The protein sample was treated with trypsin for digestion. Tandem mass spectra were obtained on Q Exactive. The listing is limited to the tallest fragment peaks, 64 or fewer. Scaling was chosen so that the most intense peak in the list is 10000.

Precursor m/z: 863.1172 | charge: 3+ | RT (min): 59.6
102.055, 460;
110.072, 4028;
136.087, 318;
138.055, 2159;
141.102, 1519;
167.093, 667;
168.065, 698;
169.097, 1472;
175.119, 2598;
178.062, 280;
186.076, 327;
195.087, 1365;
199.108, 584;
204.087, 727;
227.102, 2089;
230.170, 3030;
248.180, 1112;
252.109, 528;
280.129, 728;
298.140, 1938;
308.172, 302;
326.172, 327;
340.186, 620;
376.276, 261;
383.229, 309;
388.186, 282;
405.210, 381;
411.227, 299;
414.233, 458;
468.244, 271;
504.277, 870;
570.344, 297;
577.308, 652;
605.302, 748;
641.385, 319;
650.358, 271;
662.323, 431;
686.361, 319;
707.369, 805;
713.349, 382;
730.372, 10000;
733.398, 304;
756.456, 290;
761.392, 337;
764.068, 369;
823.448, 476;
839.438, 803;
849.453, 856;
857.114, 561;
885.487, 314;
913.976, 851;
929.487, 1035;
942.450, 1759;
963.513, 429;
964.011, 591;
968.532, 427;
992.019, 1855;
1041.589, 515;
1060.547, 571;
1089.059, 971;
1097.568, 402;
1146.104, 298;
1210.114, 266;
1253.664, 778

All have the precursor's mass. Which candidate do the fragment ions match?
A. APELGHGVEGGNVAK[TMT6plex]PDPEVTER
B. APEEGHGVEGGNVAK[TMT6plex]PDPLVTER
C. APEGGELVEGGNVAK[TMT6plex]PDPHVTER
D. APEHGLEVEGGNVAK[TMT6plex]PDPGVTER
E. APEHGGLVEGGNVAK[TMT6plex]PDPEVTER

A - APELGHGVEGGNVAK[TMT6plex]PDPEVTER.

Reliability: firm, 99%
Fragment annotation: 175.119 (y1+), 405.210 (y3+), 504.277 (y4+), 730.372 (y6+), 942.450 (y8+), 650.358 (y9++), 849.453 (y14++), 913.976 (y15++), 963.513 (y16++), 992.019 (y17++), 1060.547 (y18++), 1089.059 (y19++), 764.068 (y20+++), 1210.114 (y21++), 839.438 (y22+++), 169.097 (b2+), 298.140 (b3+), 411.227 (b4+), 468.244 (b5+), 605.302 (b6+), 662.323 (b7+), 761.392 (b8+), 823.448 (b15++), 929.487 (b17++), 388.186 (y3-NH3+), 713.349 (y6-NH3+), 280.129 (b3-H2O+), 141.102 (a2+), 383.229 (a4+), 577.308 (a6+), 733.398 (a8+), 857.114 (precursor-H2O+++), 167.093 (int. GH-CO), 195.087 (int. GH), 199.108 (int. PE-CO), 227.102 (int. PE), 252.109 (int. GHG), 308.172 (int. LGH), 326.172 (int. PEV), 340.186 (int. PEL), 570.344 (int. K[TMT6plex]PD), 641.385 (int. AK[TMT6plex]PD), 102.055 (E immonium), 110.072 (H immonium), 230.170 (intact tag), 964.011 (y16++ M+1)